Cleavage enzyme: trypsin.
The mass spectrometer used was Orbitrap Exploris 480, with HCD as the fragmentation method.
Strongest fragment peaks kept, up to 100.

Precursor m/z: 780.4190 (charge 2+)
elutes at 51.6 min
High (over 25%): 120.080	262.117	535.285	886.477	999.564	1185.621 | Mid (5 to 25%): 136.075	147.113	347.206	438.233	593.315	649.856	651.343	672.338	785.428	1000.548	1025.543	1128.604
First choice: GGFIGELTLHPFGSK
Estimated confidence: strong
Precursor mass error: +5.8 ppm | Intensity explained: 90% | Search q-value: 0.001 | Precursor neutral mass: 1558.823 Da | Termini: one end was not made by the enzyme | Residues whose order the peaks leave open: G1-F3, F12-S14
Annotation: immonium F 120.080, y1 147.113, b3 262.117, y4 438.233, y5 535.285, y11++ 593.315, y12++ 649.856, y6 672.338, y7 785.428, y8 886.477, y9 999.564, b10 1025.543, y10 1128.604, y11 1185.621